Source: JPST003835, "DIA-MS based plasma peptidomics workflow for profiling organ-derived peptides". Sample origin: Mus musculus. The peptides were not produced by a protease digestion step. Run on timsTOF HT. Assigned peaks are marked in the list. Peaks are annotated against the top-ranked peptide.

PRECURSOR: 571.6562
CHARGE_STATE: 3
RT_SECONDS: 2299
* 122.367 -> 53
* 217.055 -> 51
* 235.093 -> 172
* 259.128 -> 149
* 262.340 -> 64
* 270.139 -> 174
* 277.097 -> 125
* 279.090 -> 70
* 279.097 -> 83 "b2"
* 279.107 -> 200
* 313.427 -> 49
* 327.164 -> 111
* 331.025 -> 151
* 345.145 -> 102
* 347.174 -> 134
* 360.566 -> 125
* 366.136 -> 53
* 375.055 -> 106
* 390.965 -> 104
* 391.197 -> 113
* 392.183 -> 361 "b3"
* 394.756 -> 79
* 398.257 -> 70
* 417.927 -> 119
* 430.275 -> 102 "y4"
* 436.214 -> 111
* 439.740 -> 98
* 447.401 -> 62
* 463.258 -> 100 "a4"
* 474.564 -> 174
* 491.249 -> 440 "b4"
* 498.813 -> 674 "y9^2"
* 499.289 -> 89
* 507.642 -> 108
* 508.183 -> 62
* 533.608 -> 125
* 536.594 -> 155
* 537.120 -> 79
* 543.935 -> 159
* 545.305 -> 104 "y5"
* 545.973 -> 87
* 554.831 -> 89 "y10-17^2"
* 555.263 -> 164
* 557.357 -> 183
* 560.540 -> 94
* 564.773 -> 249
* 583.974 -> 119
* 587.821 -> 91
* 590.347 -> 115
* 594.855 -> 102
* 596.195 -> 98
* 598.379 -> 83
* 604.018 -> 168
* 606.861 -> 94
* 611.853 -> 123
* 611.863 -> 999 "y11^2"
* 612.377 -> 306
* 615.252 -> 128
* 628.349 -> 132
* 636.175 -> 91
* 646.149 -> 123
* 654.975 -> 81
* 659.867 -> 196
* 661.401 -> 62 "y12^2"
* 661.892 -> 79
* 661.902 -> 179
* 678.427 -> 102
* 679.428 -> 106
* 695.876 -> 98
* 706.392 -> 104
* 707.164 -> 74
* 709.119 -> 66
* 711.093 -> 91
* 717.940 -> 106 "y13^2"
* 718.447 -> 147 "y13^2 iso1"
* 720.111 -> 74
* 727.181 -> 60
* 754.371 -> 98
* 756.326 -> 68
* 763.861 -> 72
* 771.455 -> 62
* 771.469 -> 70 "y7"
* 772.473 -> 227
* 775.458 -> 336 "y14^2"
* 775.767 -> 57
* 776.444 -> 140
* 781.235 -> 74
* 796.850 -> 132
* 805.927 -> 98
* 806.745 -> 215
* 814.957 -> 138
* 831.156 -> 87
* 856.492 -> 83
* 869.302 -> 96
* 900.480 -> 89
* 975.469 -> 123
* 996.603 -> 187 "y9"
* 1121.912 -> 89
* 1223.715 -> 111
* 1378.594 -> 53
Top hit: YDLVPEPKIIDAALR
Assignment confidence: 99%
Mass error: -2.4 ppm; Intensity explained: 29%; Bonds covered: 8 of 14; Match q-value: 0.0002; From protein: Cytochrome c oxidase subunit 5A, mitochondrial (Cox5a, P12787); Organism: Mus musculus; Observed mass: 1711.947 Da; Order taken from the database: P5-E6, P7-K8, A12-R15